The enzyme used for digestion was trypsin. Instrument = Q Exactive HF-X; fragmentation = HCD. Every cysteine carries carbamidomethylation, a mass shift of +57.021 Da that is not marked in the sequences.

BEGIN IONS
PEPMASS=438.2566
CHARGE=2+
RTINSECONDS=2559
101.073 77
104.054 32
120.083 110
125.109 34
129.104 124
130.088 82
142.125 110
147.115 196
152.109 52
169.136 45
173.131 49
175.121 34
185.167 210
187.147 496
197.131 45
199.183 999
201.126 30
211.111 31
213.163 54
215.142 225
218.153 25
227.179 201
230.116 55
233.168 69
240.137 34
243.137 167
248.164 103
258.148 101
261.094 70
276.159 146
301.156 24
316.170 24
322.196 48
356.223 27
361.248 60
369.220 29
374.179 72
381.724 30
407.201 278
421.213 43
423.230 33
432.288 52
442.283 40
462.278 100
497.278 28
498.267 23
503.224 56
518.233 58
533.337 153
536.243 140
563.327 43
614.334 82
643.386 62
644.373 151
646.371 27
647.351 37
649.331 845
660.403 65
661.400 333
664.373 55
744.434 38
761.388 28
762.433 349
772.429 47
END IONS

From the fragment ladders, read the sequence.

The precursor, m/z 438.2566 with charge state 2+, has neutral mass 874.499 Da.

Series: y; read from: C-terminus; start: water plus a proton (19.018):
y1 147.115: +128.097 = K
y2 276.159: +129.044 = E
y3 407.201: +131.042 = M
y4 536.243: +129.042 = E
y5 649.331: +113.088 = L/I
Last y ion to MH+: 226.17 = tentatively L/I + L/I

What the steps support is <226.17>LEMEK; they leave the rest open. Read L as L or I.

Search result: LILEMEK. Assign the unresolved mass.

The gap of 226.17 is LI, calculated 226.168.
Its calculated mass is 874.483 Da, and the precursor gives 874.499.

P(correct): 0.98
Assigned peaks: y1 = 147.115; y2 = 276.159; y3 = 407.201; y4 = 536.243; y5 = 649.331; b2 = 227.179; y1-H2O = 129.104; y1-NH3 = 130.088; y2-H2O = 258.148; y4-H2O = 518.233; a2 = 199.183; internal LE-CO = 215.142; internal LE = 243.137; internal EM = 261.094; internal ILE = 356.223; internal LEM = 374.179; internal LEME = 503.224; immonium M = 104.054